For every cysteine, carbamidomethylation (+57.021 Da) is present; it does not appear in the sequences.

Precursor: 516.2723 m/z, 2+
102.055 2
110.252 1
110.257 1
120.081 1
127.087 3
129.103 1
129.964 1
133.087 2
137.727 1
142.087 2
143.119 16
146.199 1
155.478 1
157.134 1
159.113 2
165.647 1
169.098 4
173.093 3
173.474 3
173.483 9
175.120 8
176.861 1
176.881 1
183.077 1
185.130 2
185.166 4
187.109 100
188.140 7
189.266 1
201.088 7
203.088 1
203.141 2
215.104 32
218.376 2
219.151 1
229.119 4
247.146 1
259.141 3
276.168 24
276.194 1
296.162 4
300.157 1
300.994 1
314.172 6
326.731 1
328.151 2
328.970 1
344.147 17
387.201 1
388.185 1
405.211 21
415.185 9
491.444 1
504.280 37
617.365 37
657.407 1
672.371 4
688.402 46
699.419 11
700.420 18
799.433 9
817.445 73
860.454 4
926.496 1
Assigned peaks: [(175.120, "y1"), (276.168, "y2"), (405.211, "y3"), (504.280, "y4"), (617.365, "y5"), (688.402, "y6"), (817.445, "y7"), (215.104, "b2"), (344.147, "b3"), (415.185, "b4"), (259.141, "y2-NH3"), (387.201, "y3-H2O"), (388.185, "y3-NH3"), (799.433, "y7-H2O"), (187.109, "a2"), (157.134, "internal AL-CO"), (173.093, "internal EA-CO"), (183.077, "internal EA-H2O"), (185.130, "internal AL"), (201.088, "internal EA"), (229.119, "internal VE"), (296.162, "internal EAL-H2O"), (300.157, "internal VEA"), (314.172, "internal EAL"), (102.055, "immonium E")]
Sequence: DVEALVETR [0.99]
Molecular formula: C43H74N12O17
Mass error: +0.5 ppm
Share of listed intensity explained: 79%
Backbone bonds with an ion: 7 of 8
From protein: Pyridine nucleotide-disulfide oxidoreductase (DVU_3212, Q726E1)
Protein positions: 79-87
Organism: Nitratidesulfovibrio vulgaris
Precursor neutral mass: 1030.530 Da
Stretches of unproven order: D1-V2

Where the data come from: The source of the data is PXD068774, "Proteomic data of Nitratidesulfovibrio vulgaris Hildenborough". This sample is of Nitratidesulfovibrio vulgaris str. Hildenborough origin. Recorded for this sample: strain: Hildenborough DSM 644; material: whole cell pellet; treatment: no sulfamethoxazole; dose: 0 µM; medium: hydrogen, acetate, sulfate; time: day 31, late stationary phase; extract: tryptic digest of crude extract. The enzyme used for digestion was trypsin. Recorded with HCD fragmentation (instrument: Orbitrap Fusion).